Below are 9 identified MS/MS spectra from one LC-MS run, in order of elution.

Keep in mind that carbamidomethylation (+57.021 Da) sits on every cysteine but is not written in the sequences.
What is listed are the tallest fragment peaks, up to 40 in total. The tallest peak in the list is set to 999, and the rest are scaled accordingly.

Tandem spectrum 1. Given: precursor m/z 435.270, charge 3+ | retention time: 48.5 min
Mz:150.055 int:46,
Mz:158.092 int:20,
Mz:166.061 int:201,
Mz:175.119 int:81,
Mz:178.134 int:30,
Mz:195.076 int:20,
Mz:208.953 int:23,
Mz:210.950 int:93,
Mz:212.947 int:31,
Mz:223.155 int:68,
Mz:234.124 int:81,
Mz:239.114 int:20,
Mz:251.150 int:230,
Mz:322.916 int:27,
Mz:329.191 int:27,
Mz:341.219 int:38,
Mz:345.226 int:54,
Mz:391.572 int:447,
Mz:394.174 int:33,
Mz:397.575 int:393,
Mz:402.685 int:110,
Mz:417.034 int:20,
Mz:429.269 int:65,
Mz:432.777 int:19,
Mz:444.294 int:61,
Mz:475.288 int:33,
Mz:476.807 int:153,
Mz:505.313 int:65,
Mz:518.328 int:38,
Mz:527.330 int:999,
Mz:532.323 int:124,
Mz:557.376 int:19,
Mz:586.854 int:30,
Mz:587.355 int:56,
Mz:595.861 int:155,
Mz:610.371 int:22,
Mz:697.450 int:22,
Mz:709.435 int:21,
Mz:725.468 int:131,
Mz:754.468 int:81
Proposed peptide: IHTARPAIVIGR, 99%
Peak assignments:
158.092 y1-17
175.119 y1
223.155 a2
239.114 HT internal
251.150 b2
329.191 TAR internal
345.226 y3
397.575 y11^3
429.269 parent-18^3
432.777 y8-17^2
444.294 y4
476.807 y9^2
518.328 y10-18^2
527.330 y10^2
557.376 y5
586.854 y11-18^2
595.861 y11^2
725.468 y7

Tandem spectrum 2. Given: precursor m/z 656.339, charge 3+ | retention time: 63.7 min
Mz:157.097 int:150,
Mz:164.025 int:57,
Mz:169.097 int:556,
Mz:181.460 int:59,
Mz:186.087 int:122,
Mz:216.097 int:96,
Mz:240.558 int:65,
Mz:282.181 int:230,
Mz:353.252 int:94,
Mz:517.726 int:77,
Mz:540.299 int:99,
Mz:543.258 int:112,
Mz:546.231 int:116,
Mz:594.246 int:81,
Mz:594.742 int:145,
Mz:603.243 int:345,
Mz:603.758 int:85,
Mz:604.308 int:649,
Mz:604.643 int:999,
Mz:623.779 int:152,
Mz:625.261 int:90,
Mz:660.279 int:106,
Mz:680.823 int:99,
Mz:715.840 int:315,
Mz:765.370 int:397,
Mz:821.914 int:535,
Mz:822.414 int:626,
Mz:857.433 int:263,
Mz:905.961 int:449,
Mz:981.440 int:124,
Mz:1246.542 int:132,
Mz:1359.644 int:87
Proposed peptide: GVPALVAIHQDASGTCKDK, 90%
Peak assignments:
157.097 b2
216.097 ASG internal
282.181 PAL internal
604.308 y17^3
604.643 y17^3+i
623.779 y11^2
715.840 y13^2
765.370 y14^2
821.914 y15^2
822.414 y15^2+i
857.433 y16^2
905.961 y17^2
981.440 y9
1246.542 y11
1359.644 y12

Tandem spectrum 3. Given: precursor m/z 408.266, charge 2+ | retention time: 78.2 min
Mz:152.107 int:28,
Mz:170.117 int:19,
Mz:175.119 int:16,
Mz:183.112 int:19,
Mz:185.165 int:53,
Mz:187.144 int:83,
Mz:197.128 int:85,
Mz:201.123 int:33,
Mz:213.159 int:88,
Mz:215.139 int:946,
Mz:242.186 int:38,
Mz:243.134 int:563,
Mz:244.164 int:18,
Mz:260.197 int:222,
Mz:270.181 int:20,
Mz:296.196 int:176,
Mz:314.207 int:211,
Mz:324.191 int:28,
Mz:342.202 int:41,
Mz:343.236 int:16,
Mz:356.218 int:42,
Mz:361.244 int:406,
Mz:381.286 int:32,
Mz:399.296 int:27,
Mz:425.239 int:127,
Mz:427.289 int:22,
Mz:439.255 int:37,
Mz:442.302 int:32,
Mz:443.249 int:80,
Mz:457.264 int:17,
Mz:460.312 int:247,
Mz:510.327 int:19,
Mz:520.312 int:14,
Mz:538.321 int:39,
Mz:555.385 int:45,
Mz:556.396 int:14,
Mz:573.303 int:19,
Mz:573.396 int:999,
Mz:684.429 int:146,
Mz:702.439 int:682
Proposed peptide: LELVTIK, 99%
Peak assignments:
183.112 VT-18 internal
185.165 LV-28 internal
201.123 VT internal
213.159 LV internal
215.139 a2
242.186 y2-18
243.134 b2
260.197 y2
296.196 LVT-18 internal
314.207 LVT internal
324.191 ELV-18 internal
342.202 ELV internal
343.236 y3-18
356.218 b3
361.244 y3
427.289 LVTI internal
442.302 y4-18
443.249 ELVT internal
460.312 y4
538.321 b5-18
555.385 y5-18
573.396 y5
684.429 y6-18
702.439 y6

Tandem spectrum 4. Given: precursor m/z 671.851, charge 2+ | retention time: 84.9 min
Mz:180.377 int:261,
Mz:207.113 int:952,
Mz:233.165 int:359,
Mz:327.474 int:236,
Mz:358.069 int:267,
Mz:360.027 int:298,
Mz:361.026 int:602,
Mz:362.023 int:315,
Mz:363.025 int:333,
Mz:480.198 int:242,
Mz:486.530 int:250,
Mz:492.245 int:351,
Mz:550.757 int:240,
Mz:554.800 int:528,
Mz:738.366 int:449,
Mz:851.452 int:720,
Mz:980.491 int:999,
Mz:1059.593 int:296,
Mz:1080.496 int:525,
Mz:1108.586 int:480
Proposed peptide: SFKEIYEEAVK, 90%
Peak assignments:
207.113 a2
492.245 b4
554.800 y9^2
738.366 y6
851.452 y7
980.491 y8
1080.496 b9-17
1108.586 y9

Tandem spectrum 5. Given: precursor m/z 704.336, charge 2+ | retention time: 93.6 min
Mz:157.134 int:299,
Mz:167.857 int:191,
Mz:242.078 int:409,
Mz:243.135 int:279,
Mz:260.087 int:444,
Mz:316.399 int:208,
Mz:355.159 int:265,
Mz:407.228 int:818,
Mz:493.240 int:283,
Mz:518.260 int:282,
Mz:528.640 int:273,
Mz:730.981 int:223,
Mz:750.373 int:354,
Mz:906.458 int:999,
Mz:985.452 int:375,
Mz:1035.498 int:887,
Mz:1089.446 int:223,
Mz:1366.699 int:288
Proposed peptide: DGSLEGVDVEPYK, 90%
Peak assignments:
242.078 b3-18
243.135 LE internal
260.087 b3
355.159 b4-18
407.228 y3
518.260 y9^2
750.373 y6
906.458 y8
1035.498 y9

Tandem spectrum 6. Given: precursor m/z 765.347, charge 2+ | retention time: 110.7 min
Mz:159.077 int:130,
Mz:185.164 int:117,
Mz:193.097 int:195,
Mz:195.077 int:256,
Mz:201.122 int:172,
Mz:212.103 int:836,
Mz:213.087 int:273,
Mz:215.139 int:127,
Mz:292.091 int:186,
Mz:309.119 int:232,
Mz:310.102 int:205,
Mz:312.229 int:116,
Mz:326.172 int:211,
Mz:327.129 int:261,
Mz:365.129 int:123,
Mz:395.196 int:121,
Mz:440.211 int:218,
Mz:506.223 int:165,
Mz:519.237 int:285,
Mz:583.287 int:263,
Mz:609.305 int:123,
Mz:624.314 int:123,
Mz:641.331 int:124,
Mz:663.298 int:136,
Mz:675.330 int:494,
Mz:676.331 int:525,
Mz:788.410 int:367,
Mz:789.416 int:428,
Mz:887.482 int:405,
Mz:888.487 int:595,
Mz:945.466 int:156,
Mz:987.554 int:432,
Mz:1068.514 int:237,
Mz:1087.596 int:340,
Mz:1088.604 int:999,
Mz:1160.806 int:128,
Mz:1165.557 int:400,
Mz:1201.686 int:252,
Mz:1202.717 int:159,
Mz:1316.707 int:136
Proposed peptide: GFCPPHFEFTYK, 90%
Peak assignments:
365.129 b3
583.287 y9^2
663.298 y10^2
1068.514 y8
1165.557 y9
Probable second peptide in the scan: NPDITVVLGVNEEK, 2+, precursor 763.91. Ions: b2 212.103, b3 327.129, b4 440.211, y4 519.237, y6 675.330, y7 788.410, y8 887.482, y10 1087.596

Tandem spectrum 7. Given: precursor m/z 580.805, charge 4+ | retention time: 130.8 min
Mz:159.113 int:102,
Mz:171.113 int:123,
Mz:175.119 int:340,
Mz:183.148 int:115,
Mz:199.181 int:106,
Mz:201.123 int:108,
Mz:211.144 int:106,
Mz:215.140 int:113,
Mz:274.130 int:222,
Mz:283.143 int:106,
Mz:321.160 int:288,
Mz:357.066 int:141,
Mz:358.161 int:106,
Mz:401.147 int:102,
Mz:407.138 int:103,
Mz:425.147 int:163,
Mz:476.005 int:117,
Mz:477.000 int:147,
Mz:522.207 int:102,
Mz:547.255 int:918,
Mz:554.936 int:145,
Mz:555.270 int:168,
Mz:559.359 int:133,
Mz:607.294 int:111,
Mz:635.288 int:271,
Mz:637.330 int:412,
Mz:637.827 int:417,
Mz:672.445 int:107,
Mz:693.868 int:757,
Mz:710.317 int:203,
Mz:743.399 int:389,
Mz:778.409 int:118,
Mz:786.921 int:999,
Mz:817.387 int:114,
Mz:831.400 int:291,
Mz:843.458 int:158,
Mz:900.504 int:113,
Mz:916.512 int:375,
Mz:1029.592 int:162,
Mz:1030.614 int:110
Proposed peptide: CTYPLISVLDNLDREEVKR, 90%
Peak assignments:
175.119 y1
183.148 PL-28 internal
201.123 IS internal
211.144 PL internal
358.161 EEV internal
407.138 b3-18
425.147 b3
522.207 b4
607.294 a5
635.288 b5
637.330 y10^2
637.827 y10^2+i
693.868 y11^2
743.399 y12^2
778.409 y13-17^2
786.921 y13^2
817.387 b7-18
843.458 y14^2

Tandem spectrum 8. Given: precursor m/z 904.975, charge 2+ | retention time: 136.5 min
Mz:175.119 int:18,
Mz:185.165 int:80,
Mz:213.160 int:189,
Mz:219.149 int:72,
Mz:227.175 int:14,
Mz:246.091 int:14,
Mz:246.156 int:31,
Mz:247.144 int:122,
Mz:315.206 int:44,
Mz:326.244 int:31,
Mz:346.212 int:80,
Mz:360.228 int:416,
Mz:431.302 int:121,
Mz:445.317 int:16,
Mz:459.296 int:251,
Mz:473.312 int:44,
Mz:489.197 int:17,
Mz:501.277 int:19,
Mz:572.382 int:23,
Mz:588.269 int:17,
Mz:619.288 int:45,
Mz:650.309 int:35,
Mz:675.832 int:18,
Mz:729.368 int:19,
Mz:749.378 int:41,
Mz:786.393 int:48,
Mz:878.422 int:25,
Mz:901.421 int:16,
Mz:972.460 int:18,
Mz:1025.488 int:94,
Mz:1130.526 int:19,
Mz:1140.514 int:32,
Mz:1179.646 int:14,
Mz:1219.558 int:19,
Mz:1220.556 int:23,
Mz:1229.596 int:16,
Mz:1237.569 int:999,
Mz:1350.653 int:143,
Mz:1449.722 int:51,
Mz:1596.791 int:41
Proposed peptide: IVFVIPDFEVSTSEAR, 99%
Peak assignments:
175.119 y1
185.165 a2
213.160 b2
219.149 VF-28 internal
246.156 y2
247.144 VF internal
346.212 VFV internal
360.228 b3
431.302 a4
459.296 b4
489.197 PDFE internal
572.382 b5
588.269 PDFEV internal
619.288 y11^2
650.309 y6
675.832 y12^2
749.378 y7
878.422 y8
1025.488 y9
1140.514 y10
1219.558 y11-18
1220.556 y11-18+i
1237.569 y11
1350.653 y12
1449.722 y13
1596.791 y14

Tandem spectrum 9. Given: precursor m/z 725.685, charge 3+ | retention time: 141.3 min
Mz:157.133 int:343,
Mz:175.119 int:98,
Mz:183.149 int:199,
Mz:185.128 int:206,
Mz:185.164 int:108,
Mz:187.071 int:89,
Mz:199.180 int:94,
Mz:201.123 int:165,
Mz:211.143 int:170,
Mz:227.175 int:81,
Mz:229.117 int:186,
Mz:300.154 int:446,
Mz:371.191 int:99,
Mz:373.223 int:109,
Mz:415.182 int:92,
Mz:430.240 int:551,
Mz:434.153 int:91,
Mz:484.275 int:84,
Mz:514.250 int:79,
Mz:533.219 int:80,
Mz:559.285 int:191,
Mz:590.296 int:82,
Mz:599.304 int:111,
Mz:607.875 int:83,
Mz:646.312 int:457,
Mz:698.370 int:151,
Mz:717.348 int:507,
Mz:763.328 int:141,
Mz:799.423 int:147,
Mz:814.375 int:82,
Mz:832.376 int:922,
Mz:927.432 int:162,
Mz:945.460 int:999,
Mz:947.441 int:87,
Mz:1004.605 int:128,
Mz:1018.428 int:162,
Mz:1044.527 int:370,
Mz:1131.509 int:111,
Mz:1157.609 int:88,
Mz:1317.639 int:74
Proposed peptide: AIDLADVCCLVIDASEGPTR, 99%
Peak assignments:
157.133 a2
175.119 y1
185.128 b2
187.071 AD internal
201.123 ID-28 internal
229.117 ID internal
300.154 b3
373.223 y3
415.182 DLAD internal
430.240 y4
434.153 CCL internal
484.275 b5
514.250 y10-17^2
533.219 VCCL internal
559.285 y5
599.304 b6
646.312 y6
698.370 b7
717.348 y7
832.376 y8
945.460 y9
1018.428 b9
1044.527 y10
1131.509 b10
1157.609 y11
1317.639 y12

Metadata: The sample material stems from Aquifex aeolicus. Proteins were cut into peptides with trypsin. Instrument = Q Exactive; fragmentation = HCD.